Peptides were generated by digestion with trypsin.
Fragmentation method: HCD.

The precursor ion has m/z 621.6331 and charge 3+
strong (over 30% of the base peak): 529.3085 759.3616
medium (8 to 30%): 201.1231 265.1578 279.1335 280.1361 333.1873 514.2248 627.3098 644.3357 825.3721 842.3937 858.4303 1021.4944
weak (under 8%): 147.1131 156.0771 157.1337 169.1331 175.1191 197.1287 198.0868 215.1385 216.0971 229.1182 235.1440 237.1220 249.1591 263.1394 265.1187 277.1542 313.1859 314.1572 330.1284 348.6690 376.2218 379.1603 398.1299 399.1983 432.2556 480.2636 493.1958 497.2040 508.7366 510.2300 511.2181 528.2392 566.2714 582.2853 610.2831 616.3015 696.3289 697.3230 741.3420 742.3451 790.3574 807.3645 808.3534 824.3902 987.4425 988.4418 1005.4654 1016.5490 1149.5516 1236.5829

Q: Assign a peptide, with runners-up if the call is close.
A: VEGNNLSQYVDDPVTGR
Probability: 0.99

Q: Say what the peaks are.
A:
169.1331  int PV-28
175.1191  y1
197.1287  int PV
198.0868  int SQ-18
201.1231  a2
216.0971  int SQ
229.1182  b2
235.1440  int YV-28
263.1394  int YV
265.1578  y5^2
314.1572  y6-17^2
330.1284  int VDD
333.1873  y3
379.1603  int SQY
399.1983  int GNNL
432.2556  y4
493.1958  int YVDD
514.2248  b5
529.3085  y5
566.2714  y10-18^2
610.2831  b6-17
627.3098  b6
644.3357  y6
696.3289  b7-18
759.3616  y7
824.3902  b8-18
825.3721  b8-17
842.3937  b8
858.4303  y8
987.4425  b9-18
988.4418  b9-17
1005.4654  b9
1021.4944  y9
1149.5516  y10
1236.5829  y11

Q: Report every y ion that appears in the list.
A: y1, y3, y4, y5, y6, y7, y8, y9, y10 and y11.

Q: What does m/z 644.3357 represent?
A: The peak at m/z 644.3357 comes from y6, that is, the last 6 residues (DPVTGR), charge 1+.

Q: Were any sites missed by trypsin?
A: The peptide contains none.

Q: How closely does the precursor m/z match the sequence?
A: The calculated value is m/z 621.6341, and the resulting error is -1.7 ppm.